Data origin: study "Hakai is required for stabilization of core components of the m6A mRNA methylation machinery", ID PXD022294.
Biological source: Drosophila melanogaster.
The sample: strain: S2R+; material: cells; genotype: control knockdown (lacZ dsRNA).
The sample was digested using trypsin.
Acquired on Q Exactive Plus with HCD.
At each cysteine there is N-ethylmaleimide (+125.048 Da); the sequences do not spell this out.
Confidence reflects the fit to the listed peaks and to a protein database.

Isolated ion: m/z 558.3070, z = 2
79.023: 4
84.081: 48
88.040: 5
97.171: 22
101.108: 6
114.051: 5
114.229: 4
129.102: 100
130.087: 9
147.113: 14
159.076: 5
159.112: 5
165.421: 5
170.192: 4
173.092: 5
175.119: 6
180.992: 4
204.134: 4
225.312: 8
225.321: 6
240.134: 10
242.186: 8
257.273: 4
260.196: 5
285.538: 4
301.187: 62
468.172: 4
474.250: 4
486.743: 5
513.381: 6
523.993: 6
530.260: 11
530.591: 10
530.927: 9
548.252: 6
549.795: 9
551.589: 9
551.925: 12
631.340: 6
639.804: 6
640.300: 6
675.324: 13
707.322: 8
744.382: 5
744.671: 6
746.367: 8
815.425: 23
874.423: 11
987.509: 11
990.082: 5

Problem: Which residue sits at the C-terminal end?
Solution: Lysine, i.e. K.

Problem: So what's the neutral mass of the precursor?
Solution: Evaluating 2 × (m/z − 1.00728) gives 1114.599 Da.

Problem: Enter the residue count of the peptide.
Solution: Number of residues: 11.

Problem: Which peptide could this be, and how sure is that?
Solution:
1. KLQDATSAPGK (0.99)

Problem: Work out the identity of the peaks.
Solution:
y_1-H2O	129.102
y_3	301.187
imm. K-NH3	84.081
b_8	815.425
y_1	147.113
y_10	987.509
y_9	874.423
y_1-NH3	130.087
precursor-NH3(2+)	549.795
b_2	242.186
y_8	746.367
a_1	101.108
y_7	631.340
b_7	744.382
imm. D	88.040
y_2	204.134

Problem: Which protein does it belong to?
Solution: phosphatidylinositol-3,5-bisphosphate 3-phosphatase (Mtmr6, Q8MLR7), residues 618 to 628.